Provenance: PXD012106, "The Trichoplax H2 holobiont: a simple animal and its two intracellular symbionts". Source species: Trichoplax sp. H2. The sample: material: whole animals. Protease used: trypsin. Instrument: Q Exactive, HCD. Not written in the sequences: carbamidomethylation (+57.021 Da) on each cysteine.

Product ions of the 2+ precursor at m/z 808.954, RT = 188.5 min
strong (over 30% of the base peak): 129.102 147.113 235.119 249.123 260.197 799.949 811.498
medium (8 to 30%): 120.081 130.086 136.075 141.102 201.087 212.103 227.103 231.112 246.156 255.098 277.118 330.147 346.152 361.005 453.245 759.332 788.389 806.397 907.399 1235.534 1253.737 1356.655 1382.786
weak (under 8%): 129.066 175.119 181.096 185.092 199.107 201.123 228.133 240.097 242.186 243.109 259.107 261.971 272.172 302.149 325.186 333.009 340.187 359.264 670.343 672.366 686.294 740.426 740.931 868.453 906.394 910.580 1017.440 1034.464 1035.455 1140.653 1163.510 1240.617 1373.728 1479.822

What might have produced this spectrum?
HPELETVPNLQVIK (0.99)

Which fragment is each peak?
147.113 → y1
260.197 → y2
359.264 → y3
811.498 → y7
910.580 → y8
1140.653 → y10
1253.737 → y11
1382.786 → y12
1479.822 → y13
740.426 → y13^2+
235.119 → b2
806.397 → b7
129.102 → y1-H2O
130.086 → y1-NH3
242.186 → y2-H2O
346.152 → b3-H2O
788.389 → b7-H2O
1240.617 → b11-H2O
670.343 → b12-H2O^2+
799.949 → precursor-H2O^2+
199.107 → internal PE-CO
201.123 → internal TV
212.103 → internal PN
227.103 → internal PE
228.133 → internal NL
325.186 → internal PNL
340.187 → internal PEL
453.245 → internal PNLQ
740.931 → y13^2+ isotope

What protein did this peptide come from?
Plectin/eS10 N-terminal domain-containing protein (TRIADDRAFT_36386, B3S5Q3, Trichoplax adhaerens), residues 32 to 45.

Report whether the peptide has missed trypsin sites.
No missed cleavages.

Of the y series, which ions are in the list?
y1, y2, y3, y7, y8, y10, y11, y12 and y13.